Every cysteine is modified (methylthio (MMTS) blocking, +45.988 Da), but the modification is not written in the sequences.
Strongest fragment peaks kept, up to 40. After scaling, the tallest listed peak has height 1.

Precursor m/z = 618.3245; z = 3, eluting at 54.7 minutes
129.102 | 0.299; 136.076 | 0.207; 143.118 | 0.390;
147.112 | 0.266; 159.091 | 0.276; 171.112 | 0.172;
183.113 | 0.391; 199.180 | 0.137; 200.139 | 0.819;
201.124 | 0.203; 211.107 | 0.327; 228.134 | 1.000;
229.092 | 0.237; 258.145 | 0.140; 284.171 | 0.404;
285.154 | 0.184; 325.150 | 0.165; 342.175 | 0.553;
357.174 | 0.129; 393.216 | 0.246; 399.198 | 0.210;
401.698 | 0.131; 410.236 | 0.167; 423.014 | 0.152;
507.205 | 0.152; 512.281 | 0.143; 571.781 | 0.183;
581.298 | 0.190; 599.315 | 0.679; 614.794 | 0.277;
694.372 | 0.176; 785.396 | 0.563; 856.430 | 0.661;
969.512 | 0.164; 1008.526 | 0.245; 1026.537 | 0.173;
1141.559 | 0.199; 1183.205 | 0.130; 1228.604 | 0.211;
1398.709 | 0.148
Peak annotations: {"228.134": "b2", "200.139": "a2", "599.315": "y5", "856.430": "y7", "785.396": "y6", "342.175": "b3", "284.171": "y2", "183.113": "LS-H2O internal", "143.118": "IG-CO internal", "211.107": "b2-NH3", "129.102": "y1-H2O", "614.794": "y11++", "159.091": "W immonium", "147.112": "y1", "1008.526": "y9-H2O", "229.092": "NN internal", "1228.604": "y11", "399.198": "y3", "201.124": "LS internal", "1141.559": "y10", "581.298": "y5-H2O", "285.154": "NIG internal", "1026.537": "y9", "171.112": "IG internal", "325.150": "b3-NH3", "969.512": "y8", "1398.709": "y13", "512.281": "b5", "258.145": "GLS internal", "357.174": "N(deam)GLA internal"}
Peptide matches:
#1 LNNIGLSN(deam)GLAWSLDHK: almost certain, 99%
Elemental formula: C82H129N23O26; Mass error: +2.0 ppm; Share of listed intensity explained: 85%; Bonds covered: 14 of 16; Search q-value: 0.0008; Protein: Regucalcin-like (LOC103509948, A0A1S3D2F1); Protein positions: 104-120; Protein's organism: Diaphorina citri; Measured neutral mass: 1851.952 Da

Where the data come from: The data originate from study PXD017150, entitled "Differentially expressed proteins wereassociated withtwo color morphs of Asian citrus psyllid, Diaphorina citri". Sample: Diaphorina citri. The peptides result from digestion with trypsin. Acquisition was done on Q Exactive.